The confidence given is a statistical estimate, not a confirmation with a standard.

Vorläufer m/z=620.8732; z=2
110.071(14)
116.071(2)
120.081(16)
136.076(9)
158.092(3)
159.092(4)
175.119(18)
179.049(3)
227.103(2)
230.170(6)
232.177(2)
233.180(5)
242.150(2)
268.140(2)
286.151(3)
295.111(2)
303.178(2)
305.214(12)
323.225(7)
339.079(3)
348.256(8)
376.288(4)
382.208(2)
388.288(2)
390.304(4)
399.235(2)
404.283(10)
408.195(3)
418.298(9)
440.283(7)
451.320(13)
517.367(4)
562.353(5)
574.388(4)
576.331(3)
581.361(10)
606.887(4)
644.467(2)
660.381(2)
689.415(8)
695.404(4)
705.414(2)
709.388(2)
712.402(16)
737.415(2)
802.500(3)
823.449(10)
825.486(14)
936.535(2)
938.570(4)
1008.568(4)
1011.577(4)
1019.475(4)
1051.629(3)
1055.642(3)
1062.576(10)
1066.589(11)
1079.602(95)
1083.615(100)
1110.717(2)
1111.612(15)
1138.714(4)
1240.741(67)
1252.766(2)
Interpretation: [TMTpro]-IYMLLQR
Conf.: 0.99
Mods: a TMTpro tag on the N-terminus | Calculated monoisotopic mass: 1239.7334 Da | Mass error: -1.3 ppm | Taxon: Rattus norvegicus | Precursor neutral mass: 1239.732 Da
Peaks accounted for:
110.071(14) <unassigned>
116.071(2) <unassigned>
120.081(16) <unassigned>
136.076(9) <Imm-Y>
158.092(3) <y_1-NH3>
159.092(4) <unassigned>
175.119(18) <y_1>
179.049(3) <unassigned>
227.103(2) <unassigned>
230.170(6) <unassigned>
232.177(2) <unassigned>
233.180(5) <unassigned>
242.150(2) <unassigned>
268.140(2) <unassigned>
286.151(3) <y_2-NH3>
295.111(2) <unassigned>
303.178(2) <y_2>
305.214(12) <whole tag>
323.225(7) <unassigned>
339.079(3) <unassigned>
348.256(8) <unassigned>
376.288(4) <unassigned>
382.208(2) <unassigned>
388.288(2) <unassigned>
390.304(4) <a_1>
399.235(2) <y_3-NH3>
404.283(10) <unassigned>
408.195(3) <unassigned>
418.298(9) <b_1>
440.283(7) <unassigned>
451.320(13) <unassigned>
517.367(4) <unassigned>
562.353(5) <unassigned>
574.388(4) <unassigned>
576.331(3) <unassigned>
581.361(10) <b_2>
606.887(4) <unassigned>
644.467(2) <unassigned>
660.381(2) <y_5>
689.415(8) <unassigned>
695.404(4) <unassigned>
705.414(2) <unassigned>
709.388(2) <unassigned>
712.402(16) <b_3>
737.415(2) <unassigned>
802.500(3) <unassigned>
823.449(10) <y_6>
825.486(14) <b_4>
936.535(2) <unassigned>
938.570(4) <b_5>
1008.568(4) <unassigned>
1011.577(4) <unassigned>
1019.475(4) <unassigned>
1051.629(3) <unassigned>
1055.642(3) <unassigned>
1062.576(10) <unassigned>
1066.589(11) <unassigned>
1079.602(95) <unassigned>
1083.615(100) <unassigned>
1110.717(2) <unassigned>
1111.612(15) <unassigned>
1138.714(4) <unassigned>
1240.741(67) <parent>
1252.766(2) <unassigned>

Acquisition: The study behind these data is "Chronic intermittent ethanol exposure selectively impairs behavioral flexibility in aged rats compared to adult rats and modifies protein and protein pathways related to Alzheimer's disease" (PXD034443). Taxon: Rattus norvegicus. Recorded for this sample: material: hippocampus; time: aged (70 weeks old at start); tmt mix: ethanol gavage and water gavage rats; fraction: 2. For digestion, trypsin was used. Acquisition was done on Q Exactive HF.